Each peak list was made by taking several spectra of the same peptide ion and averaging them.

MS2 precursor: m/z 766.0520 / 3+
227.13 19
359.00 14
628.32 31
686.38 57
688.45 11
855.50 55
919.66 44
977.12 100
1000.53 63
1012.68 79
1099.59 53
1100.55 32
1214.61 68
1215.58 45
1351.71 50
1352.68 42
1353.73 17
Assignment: GITADEN[+0.9840]TAAHDVDSLGIINLR
Reliability: 0.75
Next best: GITADENTAAHDVDSLGIIN[+0.9840]LR (0.15)
Ions assigned for the first candidate:
227.13 19 ?
359.00 14 ?
628.32 31 y5
686.38 57 ?
688.45 11 ?
855.50 55 y16^2
919.66 44 y17^2
977.12 100 ?
1000.53 63 y9
1012.68 79 y19^2
1099.59 53 y10
1100.55 32 y10 isotope
1214.61 68 y11
1215.58 45 y11 isotope
1351.71 50 y12
1352.68 42 y12 isotope
1353.73 17 ?

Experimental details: Species sampled: Zea mays. MS2 fragmentation method: HCD. Low-resolution MS/MS; allow 0.5 m/z on fragment masses.